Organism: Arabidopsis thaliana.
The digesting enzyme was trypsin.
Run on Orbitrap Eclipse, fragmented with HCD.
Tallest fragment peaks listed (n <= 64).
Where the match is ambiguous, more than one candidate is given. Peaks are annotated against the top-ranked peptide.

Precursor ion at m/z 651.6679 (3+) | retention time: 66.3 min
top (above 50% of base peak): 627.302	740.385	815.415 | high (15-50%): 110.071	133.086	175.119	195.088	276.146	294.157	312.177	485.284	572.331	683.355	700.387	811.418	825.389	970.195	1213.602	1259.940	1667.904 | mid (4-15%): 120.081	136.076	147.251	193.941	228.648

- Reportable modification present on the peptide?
  No, nothing to report.

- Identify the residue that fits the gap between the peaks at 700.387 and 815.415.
  The spacing comes out at 115.028. That corresponds to aspartate (D), residue mass 115.027.

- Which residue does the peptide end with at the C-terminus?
  R, arginine.

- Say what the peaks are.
  y1 175.119, y2 312.177, y4 572.331, y5 700.387, y6 815.415, y10 1213.602, b2 195.088, b3 294.157, b5 627.302, b6 740.385, b7 811.418, y5-NH3 683.355, b3-H2O 276.146, imm H 110.071, imm F 120.081

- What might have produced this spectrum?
  1. HGVWFLANNVDQFIHR: firm, 99%

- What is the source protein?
  Cyclin delta-3 (At2g23370, Q8RWU1), residues 113 to 128; the same sequence is also encoded elsewhere (other genes: 2).